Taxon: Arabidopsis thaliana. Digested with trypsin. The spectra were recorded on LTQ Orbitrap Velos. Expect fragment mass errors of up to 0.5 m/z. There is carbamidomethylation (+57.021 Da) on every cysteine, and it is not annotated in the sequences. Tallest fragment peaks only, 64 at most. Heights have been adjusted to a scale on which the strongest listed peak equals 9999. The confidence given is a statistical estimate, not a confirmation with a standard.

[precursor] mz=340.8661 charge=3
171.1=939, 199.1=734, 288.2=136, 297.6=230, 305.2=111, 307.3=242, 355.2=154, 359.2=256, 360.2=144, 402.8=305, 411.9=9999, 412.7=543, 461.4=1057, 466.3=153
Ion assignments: 411.9 y7^2 | 461.4 y8^2 | 171.1 a2 | 199.1 b2 | 402.8 y7-18^2 | 297.6 y5^2 | 466.3 y4
Proposed peptide: VVLDKFSGR - high
PTMs: none | Chemical formula: C46H77N13O13 | Matched intensity: 89% | Neutral mass: 1019.576 Da | Order taken from the database: L3-D4, F6-R9